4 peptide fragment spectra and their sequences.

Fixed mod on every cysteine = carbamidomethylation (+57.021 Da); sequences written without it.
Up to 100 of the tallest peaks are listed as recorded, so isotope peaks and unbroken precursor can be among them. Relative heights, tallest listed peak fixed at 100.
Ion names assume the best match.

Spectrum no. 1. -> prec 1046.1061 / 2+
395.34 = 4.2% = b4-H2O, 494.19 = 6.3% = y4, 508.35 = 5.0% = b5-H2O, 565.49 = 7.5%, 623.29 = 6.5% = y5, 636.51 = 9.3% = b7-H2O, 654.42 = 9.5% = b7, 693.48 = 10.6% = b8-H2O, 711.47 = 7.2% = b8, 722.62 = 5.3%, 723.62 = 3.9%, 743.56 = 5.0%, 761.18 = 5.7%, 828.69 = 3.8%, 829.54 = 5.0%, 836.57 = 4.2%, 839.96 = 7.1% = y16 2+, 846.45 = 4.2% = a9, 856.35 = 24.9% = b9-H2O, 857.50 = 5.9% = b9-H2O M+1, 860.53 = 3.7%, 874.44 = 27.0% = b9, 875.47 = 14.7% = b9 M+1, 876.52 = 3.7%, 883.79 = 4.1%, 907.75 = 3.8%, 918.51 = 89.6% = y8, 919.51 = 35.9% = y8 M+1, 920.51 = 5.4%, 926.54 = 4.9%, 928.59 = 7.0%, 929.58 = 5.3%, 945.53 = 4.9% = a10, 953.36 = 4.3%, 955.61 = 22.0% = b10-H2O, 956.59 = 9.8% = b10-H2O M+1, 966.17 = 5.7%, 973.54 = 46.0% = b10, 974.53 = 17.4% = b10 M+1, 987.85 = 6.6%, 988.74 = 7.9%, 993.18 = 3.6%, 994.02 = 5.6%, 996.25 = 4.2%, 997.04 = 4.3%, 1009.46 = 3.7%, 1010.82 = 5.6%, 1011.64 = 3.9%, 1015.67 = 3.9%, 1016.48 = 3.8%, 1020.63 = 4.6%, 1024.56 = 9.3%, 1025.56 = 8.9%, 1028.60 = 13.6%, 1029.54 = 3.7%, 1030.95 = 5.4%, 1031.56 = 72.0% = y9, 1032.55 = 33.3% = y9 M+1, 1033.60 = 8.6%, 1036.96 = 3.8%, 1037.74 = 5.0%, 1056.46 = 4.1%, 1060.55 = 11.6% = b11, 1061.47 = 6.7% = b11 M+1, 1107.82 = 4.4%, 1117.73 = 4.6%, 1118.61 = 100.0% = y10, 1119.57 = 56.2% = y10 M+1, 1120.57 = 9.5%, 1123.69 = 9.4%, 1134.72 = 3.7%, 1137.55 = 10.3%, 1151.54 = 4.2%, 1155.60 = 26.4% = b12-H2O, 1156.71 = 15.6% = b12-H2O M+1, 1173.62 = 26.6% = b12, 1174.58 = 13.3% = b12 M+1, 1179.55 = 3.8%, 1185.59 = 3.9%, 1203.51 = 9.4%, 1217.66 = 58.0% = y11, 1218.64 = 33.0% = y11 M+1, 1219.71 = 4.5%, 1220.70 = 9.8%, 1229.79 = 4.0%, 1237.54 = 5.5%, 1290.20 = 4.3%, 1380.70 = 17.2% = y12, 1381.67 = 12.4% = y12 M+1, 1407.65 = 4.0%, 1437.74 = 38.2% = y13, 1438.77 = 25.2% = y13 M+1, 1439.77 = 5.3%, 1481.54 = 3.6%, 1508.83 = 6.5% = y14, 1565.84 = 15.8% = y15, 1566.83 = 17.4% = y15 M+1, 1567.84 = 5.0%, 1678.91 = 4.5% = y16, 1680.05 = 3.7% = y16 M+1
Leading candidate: SVLILGAGYVSLPVVEYLAK
Confidence in the match: 99%
Lower-ranked matches: none found
Elemental formula: C100H163N21O27 | Error: -2.4 ppm | Matched intensity: 75%

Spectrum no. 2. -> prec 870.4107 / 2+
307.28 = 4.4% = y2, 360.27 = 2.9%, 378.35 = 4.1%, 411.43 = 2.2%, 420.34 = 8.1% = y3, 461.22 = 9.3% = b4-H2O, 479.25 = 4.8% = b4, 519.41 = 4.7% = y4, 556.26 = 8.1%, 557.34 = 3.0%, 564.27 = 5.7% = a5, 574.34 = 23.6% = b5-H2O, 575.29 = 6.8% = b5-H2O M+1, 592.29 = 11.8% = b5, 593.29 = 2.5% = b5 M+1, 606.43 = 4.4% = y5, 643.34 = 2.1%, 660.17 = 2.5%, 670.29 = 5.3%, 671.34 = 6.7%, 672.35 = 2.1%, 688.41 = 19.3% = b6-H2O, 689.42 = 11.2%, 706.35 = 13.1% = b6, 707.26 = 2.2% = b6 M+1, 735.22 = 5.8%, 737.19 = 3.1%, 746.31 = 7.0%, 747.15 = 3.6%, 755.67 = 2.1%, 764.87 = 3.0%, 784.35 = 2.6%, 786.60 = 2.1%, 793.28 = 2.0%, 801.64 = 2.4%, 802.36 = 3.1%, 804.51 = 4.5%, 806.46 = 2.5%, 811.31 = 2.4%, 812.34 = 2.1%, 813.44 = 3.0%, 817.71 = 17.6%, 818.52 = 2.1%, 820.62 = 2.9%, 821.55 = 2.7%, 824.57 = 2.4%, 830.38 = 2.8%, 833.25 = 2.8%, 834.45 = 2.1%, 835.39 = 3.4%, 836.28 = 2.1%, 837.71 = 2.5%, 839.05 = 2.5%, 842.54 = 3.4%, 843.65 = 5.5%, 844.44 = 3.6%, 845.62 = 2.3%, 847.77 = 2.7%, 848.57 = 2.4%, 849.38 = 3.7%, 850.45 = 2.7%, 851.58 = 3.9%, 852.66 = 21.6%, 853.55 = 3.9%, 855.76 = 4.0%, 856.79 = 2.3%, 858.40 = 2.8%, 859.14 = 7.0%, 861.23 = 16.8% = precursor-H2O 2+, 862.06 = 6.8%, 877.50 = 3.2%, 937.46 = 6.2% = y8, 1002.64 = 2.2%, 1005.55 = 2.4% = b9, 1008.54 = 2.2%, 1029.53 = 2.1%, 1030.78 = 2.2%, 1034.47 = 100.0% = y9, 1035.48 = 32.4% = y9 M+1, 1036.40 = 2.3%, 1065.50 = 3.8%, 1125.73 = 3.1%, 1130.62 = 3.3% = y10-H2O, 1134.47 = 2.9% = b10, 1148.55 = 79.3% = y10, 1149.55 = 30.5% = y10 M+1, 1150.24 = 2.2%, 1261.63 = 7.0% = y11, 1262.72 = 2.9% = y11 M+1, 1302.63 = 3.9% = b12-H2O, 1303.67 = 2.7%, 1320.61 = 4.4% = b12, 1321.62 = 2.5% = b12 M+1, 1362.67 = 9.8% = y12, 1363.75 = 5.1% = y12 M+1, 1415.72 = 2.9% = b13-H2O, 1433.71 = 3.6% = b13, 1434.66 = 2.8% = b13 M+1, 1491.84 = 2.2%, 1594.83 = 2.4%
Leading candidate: TFETINPSDESVICK
Confidence in the match: 99%
Lower-ranked matches: none found
Elemental formula: C74H118N18O28S | Error: -0.9 ppm | Matched intensity: 63%

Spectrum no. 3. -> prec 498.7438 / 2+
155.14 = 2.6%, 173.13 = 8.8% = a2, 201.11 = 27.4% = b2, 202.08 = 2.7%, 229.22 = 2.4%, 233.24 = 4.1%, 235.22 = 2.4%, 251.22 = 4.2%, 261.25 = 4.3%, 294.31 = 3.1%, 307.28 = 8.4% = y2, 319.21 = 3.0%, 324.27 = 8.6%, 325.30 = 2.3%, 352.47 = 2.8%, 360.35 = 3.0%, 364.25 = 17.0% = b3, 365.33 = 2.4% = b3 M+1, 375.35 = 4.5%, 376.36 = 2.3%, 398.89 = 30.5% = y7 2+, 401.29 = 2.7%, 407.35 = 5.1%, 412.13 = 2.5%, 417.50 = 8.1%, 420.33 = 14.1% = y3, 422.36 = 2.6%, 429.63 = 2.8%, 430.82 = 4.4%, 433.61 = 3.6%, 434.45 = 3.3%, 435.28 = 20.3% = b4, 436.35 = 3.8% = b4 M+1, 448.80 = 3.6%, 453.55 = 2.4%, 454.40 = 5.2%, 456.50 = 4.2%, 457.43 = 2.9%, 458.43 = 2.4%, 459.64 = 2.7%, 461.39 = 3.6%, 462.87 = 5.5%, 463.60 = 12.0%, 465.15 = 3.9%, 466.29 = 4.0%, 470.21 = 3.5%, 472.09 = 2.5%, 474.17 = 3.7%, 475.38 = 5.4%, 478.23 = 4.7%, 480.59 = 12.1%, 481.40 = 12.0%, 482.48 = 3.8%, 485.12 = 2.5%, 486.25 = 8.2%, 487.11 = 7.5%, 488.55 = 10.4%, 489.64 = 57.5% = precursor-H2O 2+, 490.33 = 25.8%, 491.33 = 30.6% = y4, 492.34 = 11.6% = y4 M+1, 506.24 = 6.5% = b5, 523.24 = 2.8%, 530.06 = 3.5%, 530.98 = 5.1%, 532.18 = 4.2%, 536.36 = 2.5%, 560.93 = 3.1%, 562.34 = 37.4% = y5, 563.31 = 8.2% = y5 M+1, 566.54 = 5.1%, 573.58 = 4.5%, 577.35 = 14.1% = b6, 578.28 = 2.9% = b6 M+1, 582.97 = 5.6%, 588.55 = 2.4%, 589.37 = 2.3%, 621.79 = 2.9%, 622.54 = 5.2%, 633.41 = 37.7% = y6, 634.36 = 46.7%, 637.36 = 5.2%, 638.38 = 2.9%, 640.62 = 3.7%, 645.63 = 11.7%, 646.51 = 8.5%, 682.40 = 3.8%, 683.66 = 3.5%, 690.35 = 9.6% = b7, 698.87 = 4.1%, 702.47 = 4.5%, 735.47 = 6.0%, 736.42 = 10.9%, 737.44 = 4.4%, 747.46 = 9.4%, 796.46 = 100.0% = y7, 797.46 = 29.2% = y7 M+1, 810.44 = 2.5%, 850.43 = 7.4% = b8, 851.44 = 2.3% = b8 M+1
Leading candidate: AEYAAALCK
Confidence in the match: 99%
Lower-ranked matches: none found
Elemental formula: C43H69N11O14S | Error: -1.6 ppm | Matched intensity: 54%

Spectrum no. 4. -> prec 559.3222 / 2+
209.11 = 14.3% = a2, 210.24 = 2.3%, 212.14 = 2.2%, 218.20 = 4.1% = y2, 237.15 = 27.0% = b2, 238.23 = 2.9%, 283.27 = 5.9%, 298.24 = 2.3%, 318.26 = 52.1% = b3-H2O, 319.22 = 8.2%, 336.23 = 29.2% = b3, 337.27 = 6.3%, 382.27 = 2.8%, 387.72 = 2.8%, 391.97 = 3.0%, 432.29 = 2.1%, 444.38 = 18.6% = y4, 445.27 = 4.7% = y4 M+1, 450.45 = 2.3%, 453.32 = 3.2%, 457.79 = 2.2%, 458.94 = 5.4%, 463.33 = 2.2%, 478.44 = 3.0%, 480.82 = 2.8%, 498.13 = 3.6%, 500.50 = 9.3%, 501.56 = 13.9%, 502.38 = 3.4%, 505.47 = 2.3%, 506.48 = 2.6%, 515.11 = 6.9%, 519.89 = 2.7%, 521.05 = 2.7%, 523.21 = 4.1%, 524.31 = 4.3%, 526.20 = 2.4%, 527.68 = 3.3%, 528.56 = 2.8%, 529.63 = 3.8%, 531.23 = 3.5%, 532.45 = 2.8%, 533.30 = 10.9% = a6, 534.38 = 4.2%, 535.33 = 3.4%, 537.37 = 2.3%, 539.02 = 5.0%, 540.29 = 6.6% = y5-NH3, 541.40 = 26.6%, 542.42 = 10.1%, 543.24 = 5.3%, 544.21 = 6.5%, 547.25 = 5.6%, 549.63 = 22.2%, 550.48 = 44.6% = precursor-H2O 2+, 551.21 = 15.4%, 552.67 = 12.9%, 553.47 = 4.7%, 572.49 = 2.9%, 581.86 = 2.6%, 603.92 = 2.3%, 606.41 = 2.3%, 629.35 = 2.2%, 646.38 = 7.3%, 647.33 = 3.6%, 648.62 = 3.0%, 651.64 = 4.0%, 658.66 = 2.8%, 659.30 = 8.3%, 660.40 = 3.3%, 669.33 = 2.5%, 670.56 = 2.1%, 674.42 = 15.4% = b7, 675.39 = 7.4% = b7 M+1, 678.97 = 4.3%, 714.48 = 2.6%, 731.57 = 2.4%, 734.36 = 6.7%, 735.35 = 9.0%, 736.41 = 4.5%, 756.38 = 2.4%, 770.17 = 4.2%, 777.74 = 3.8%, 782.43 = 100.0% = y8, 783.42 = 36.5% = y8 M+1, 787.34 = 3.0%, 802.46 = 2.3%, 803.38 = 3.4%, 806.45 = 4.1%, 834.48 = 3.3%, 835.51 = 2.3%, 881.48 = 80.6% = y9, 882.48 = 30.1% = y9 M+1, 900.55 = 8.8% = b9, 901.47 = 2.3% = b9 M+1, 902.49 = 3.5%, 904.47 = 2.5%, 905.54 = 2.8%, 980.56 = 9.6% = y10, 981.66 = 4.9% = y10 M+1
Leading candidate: HVVPGAIPEAK
Confidence in the match: 98%
Lower-ranked matches: none found
Elemental formula: C51H84N14O14 | Error: +0.6 ppm | Matched intensity: 57%

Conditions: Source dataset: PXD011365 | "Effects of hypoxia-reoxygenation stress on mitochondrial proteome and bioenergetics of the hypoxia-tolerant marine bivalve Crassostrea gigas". Organism of origin: Magallana gigas. Experimental condition: material: gill mitochondria; extract: phosphoprotein-enriched mitochondrial proteins. The digestion used trypsin. Fragments were measured at unit resolution, so match them within 0.5 m/z.